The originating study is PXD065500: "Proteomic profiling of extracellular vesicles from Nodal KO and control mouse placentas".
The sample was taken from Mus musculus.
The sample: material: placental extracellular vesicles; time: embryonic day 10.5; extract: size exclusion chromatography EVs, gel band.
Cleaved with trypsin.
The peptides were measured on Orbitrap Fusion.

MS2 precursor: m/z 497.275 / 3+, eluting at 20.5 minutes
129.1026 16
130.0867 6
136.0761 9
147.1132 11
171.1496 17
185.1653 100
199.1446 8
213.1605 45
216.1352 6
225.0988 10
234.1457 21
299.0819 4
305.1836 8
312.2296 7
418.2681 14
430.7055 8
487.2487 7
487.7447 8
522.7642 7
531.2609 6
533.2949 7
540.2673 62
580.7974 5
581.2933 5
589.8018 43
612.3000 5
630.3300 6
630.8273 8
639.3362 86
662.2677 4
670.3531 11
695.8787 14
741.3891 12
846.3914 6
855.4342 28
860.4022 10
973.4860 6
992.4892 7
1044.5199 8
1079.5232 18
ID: VIVVSHNAHDLASK (confident)
Mods: none | Cleavages seen: 13 of 13 | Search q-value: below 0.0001 | Protein: Prolactin-3B1 (Prl3b1, P09586) | Position in protein: 46-59 | Organism: Mus musculus
Fragment ions:
| m/z | ion |
|---|---|
| 129.1026 | y1-H2O |
| 130.0867 | y1-NH3 |
| 147.1132 | y1 |
| 171.1496 | int(VV-CO) |
| 185.1653 | a2 |
| 199.1446 | int(VV) |
| 213.1605 | b2 |
| 216.1352 | y2-H2O |
| 225.0988 | int(SH) |
| 234.1457 | y2 |
| 305.1836 | y3 |
| 312.2296 | b3 |
| 418.2681 | y4 |
| 487.7447 | y9-H2O^2 |
| 531.2609 | y10-H2O^2 |
| 533.2949 | y5 |
| 540.2673 | y10^2 |
| 580.7974 | y11-H2O^2 |
| 581.2933 | y11-NH3^2 |
| 589.8018 | y11^2 |
| 630.3300 | y12-H2O^2 |
| 630.8273 | y12-NH3^2 |
| 639.3362 | y12^2 |
| 670.3531 | y6 |
| 695.8787 | y13^2 |
| 741.3891 | y7 |
| 855.4342 | y8 |
| 992.4892 | y9 |
| 1079.5232 | y10 |